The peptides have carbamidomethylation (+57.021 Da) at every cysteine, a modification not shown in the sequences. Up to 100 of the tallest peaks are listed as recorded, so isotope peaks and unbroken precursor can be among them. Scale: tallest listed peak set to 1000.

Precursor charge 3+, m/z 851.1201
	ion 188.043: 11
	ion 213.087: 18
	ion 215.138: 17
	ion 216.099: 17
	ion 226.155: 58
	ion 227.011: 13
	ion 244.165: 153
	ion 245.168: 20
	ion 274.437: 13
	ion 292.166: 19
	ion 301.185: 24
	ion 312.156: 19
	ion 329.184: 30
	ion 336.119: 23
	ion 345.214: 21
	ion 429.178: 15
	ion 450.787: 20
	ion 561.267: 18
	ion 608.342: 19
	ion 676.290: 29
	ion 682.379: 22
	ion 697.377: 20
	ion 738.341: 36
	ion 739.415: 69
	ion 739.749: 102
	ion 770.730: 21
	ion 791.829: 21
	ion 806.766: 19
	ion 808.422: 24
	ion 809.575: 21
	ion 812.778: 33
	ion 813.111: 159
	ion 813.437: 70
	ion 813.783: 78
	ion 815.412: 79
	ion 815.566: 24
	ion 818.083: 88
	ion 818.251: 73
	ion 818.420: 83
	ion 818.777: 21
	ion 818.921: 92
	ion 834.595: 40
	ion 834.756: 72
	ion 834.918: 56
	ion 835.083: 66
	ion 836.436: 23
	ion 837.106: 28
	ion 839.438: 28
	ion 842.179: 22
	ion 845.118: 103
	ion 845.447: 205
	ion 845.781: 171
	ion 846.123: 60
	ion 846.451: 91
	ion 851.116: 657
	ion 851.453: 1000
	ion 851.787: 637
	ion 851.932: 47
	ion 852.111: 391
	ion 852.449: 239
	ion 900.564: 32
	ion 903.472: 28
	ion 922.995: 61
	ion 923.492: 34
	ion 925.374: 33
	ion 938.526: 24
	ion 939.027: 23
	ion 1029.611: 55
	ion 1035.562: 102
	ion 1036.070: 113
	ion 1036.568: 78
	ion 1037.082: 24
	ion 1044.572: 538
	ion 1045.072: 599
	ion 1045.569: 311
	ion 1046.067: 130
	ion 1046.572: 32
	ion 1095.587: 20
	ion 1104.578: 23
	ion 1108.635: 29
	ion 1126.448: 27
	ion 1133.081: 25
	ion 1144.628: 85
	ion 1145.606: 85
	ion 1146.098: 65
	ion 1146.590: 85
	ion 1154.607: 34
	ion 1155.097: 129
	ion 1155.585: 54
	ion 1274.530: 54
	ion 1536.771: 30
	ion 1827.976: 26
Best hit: DGYKPDVKIEYVDETGRKLTPK
P(correct): 99%
Lower-ranked matches: n/a
Modifications: none
Molecular formula: C114H183N29O37
Calculated mass: 2550.3330 Da
Precursor mass error: +2.2 ppm
Matched intensity: 68%
Protein's organism: Homo sapiens
Order not fixed by the main ion series: G2-Y3, V7-K8, I9-E10, Y11-V12, T15-L19, P21-K22
Ions assigned:
internal-PD: 213.087
internal-LT: 215.138
y2-H2O: 226.155
y2: 244.165
y2 M+1: 245.168
internal-YK: 292.166
internal-PDV: 312.156
b3: 336.119
y3: 345.214
y8++: 450.787
b5: 561.267
b6: 676.290
internal-PDVKIE: 682.379
y19+++: 739.415
y19+++ M+1: 739.749
y21+++: 812.778
precursor-H2O+++: 845.118
precursor-NH3+++: 845.447
precursor-NH3+++ M+1: 845.781
precursor-NH3+++ M+2: 846.123
precursor-NH3+++ M+3: 846.451
precursor+++: 851.116
precursor+++ M+1: 851.453
precursor+++ M+2: 851.787
y8: 900.564
b8: 903.472
y16++: 938.526
y16++ M+1: 939.027
y9: 1029.611
y18-H2O++: 1035.562
y18-H2O++ M+1: 1036.070
y18-H2O++ M+2: 1036.568
y18++: 1044.572
y18++ M+1: 1045.072
y18++ M+2: 1045.569
y18++ M+3: 1046.067
y19++: 1108.635
y10: 1144.628
b10: 1145.606
b20++: 1154.607

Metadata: Biological source: Homo sapiens. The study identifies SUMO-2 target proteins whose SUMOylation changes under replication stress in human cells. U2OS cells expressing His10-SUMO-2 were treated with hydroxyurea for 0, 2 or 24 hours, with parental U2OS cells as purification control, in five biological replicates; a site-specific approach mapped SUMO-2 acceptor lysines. Sample conditions: strain: U2OS; treatment: untreated; time: 0 h; extract: His10-SUMO-2 conjugate purification (denaturing). Enzyme: trypsin. MS/MS fragmentation: HCD.